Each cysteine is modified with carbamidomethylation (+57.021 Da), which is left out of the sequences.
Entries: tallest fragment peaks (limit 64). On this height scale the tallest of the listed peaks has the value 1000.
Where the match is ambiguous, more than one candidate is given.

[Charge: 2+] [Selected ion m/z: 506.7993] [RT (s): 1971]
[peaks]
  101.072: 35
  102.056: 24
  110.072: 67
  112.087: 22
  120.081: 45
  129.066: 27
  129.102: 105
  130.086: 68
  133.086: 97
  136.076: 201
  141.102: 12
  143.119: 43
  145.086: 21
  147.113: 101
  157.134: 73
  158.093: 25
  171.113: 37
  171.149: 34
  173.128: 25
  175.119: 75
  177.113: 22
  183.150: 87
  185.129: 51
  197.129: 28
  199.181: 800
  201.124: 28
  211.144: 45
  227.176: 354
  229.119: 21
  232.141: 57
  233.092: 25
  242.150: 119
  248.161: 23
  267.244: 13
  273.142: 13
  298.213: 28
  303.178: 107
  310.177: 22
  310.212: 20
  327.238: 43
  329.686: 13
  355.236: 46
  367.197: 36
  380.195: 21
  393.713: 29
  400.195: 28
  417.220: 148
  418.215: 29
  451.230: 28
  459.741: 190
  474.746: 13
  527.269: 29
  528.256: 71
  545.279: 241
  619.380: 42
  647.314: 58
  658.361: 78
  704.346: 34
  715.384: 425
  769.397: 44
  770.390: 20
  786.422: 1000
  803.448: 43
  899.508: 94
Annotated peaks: y1 +R 175.12; y2 +G 232.14; y3 +A 303.18; y4 +N 417.22; y5 +Q 545.28; y5^2 273.14; y6 +L 658.36; y6^2 329.69; y7 +G 715.38; y8 +A 786.42; y8^2 393.71; y9 +L 899.51; b2 +LL 227.18; b3 +A 298.21; b4 +G 355.24; y1-NH3 158.09; y4-NH3 400.20; y5-NH3 528.26; y8-NH3 769.40; a2 199.18; a4 327.24; int(AG) 129.07; int(GL-CO) 143.12; int(LA-CO) 157.13; int(GL) 171.11; int(LA) 185.13; int(LQ) 242.15; immonium Q 101.07; immonium R-NH3 112.09
Call: LLAGLQNAGR
Conf.: near certain
Neutral mass: 1011.584 Da
Peptide ends: one end was not made by the enzyme
Residues whose order the peaks leave open: none

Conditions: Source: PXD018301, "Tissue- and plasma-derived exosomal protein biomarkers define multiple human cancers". Species listed for the study: Homo sapiens and Mus musculus. The study profiles the proteome of exosomes and exomeres from cancer cell lines, tissue explants, plasma and other bodily fluids to find pan-exosome markers and cancer-specific exosomal protein biomarkers. Sample details: strain: AsPC-1 (pancreatic cancer cell line); material: exosomes from cell culture supernatant; extract: sequential ultracentrifugation, tryptic digest. Digest: trypsin. The peptide ions were fragmented by HCD.